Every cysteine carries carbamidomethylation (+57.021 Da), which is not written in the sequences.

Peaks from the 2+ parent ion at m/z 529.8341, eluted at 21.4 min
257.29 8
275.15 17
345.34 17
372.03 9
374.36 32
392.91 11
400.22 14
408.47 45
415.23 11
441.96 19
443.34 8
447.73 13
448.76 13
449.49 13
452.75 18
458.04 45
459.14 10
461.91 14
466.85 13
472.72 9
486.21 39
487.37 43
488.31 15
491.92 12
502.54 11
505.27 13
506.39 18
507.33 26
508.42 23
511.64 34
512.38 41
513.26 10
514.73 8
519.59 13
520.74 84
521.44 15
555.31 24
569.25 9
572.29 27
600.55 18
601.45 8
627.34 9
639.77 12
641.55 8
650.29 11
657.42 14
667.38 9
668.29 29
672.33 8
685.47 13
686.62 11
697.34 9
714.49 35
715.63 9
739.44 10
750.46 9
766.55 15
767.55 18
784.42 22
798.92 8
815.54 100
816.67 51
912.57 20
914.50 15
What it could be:
* SGVTNIIVKK, 0.99
Mods: none; Chemical formula: C47H87N13O14; Theoretical neutral mass: 1057.6495 Da; Share of listed intensity explained: 53%; Bonds covered: 9 of 9; From protein: Polyadenylate-binding protein (Tb09.211.2150, Q38DU2); Location: 93-102; Species: Trypanosoma brucei; Measured neutral mass: 1057.654 Da; Order taken from the database: none
Fragment assignments: 275.15: y2 | 374.36: y3 | 487.37: y4 | 600.55: y5 | 714.49: y6 | 815.54: y7 | 408.47: y7^2 | 914.50: y8 | 458.04: y8^2 | 486.21: y9^2 | 572.29: b6 | 685.47: b7 | 784.42: b8 | 912.57: b9 | 257.29: y2-H2O | 555.31: b6-NH3 | 667.38: b7-H2O | 520.74: parent-H2O^2 | 488.31: y4 isotope | 601.45: y5 isotope | 715.63: y6 isotope | 816.67: y7 isotope

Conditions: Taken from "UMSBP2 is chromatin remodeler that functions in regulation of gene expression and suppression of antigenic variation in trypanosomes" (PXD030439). The sample material stems from Trypanosoma brucei. Sample details: material: cell lysate; treatment: affinity pull-down with TbUMSBP2 bait; extract: high-salt eluate, SDS-PAGE gel band, tryptic digest. The digest was prepared with trypsin. Fragmentation: CID; instrument: LTQ Orbitrap. Fragment masses are of low resolution, good to about 0.5 m/z.